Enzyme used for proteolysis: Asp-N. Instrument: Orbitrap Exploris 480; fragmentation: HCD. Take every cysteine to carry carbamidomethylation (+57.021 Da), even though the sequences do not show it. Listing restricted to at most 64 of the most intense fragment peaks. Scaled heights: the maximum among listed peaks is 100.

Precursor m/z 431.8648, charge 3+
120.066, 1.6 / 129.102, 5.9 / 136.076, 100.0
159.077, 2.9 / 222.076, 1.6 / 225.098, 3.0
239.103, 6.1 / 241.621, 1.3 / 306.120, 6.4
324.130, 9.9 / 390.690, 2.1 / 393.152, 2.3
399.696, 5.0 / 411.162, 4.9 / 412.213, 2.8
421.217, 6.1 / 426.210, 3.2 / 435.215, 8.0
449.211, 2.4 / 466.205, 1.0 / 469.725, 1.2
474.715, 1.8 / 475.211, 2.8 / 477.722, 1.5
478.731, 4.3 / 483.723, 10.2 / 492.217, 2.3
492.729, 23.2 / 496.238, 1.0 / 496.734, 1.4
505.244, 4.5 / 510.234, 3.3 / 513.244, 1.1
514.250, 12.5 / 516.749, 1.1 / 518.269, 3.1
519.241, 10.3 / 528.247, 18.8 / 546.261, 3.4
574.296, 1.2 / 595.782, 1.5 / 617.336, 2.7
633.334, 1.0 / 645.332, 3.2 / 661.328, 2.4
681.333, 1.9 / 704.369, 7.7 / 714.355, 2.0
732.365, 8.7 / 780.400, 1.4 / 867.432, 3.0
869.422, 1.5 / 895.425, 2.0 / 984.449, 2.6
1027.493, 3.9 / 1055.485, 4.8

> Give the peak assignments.
239.10 -> y2 | 324.13 -> b3 | 411.16 -> b4 | 510.23 -> b5 | 449.21 -> b9 2+ | 984.45 -> b10 | 492.73 -> b10 2+ | 1055.49 -> b11 | 528.25 -> b11 2+ | 306.12 -> b3-H2O | 393.15 -> b4-H2O | 492.22 -> b5-H2O | 483.72 -> b10-H2O 2+ | 519.24 -> b11-H2O 2+ | 159.08 -> a2 | 1027.49 -> a11 | 225.10 -> internal-HS | 136.08 -> imm Y

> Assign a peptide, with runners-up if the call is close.
GEHSVSGRSSAYG
How sure: 99%

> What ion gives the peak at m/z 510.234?
The annotation at m/z 510.234 is b5, which stands for the first 5 residues (GEHSV), charge 1+.

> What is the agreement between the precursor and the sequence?
Theoretical m/z 431.8655; mass error -1.5 ppm.

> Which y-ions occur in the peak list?
y2.

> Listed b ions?
b3, b4, b5, b9, b10 and b11.